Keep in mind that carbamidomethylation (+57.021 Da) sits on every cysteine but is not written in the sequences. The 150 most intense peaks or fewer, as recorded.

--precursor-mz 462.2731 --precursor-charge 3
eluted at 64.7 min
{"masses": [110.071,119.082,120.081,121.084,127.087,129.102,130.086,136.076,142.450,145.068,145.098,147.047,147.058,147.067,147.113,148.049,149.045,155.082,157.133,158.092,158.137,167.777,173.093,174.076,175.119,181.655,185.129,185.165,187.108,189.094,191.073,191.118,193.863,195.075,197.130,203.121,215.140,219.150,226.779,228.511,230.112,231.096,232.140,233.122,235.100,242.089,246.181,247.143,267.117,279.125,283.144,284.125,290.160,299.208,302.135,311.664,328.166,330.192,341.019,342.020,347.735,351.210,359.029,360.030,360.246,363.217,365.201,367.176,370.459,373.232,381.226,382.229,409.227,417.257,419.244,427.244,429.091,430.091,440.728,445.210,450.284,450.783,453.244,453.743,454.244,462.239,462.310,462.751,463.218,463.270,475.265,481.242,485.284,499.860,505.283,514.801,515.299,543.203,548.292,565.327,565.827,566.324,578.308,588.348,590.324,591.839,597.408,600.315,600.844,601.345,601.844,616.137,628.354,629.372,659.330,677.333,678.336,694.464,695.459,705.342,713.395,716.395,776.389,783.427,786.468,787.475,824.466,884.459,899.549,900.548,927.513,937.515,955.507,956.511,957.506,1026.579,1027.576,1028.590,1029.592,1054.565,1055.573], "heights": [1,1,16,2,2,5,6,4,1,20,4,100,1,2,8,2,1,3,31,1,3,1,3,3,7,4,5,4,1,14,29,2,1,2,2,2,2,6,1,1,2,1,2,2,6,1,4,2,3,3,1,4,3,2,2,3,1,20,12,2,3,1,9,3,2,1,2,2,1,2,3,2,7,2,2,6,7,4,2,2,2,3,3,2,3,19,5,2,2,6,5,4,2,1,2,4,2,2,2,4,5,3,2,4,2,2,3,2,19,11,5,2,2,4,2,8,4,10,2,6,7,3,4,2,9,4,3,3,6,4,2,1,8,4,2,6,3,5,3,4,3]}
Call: AIATEIGRPVMVK
Chance of being right: 0.99
Modifications: none
Chemical formula: C61H109N17O17S
Monoisotopic mass: 1383.7908 Da
Matched intensity: 21%
Bond coverage: 7 of 12
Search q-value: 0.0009
Source protein: Succinate--CoA ligase [ADP-forming] subunit beta (sucC, P9WGC5)
Measured neutral mass: 1383.797 Da
Order not shown by the fragments: A1-I2, G7-M11
What each peak is: 147.113 y_1; 246.181 y_2; 786.468 y_7; 899.549 y_8; 450.284 y_8++; 1028.590 y_9; 514.801 y_9++; 565.327 y_10++; 600.844 y_11++; 185.129 b_2; 129.102 y_1-H2O; 130.086 y_1-NH3; 591.839 y_11-H2O++; 157.133 a_2; 158.137 a_2 13C; 515.299 y_9++ 13C; 565.827 y_10++ 13C; 566.324 y_10++ 13C2; 601.345 y_11++ 13C; 601.844 y_11++ 13C2; 787.475 y_7 13C; 900.548 y_8 13C; 1029.592 y_9 13C

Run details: The biological material was derived from Mycobacterium tuberculosis H37Rv. The digestion used trypsin. Instrument used: Orbitrap Eclipse.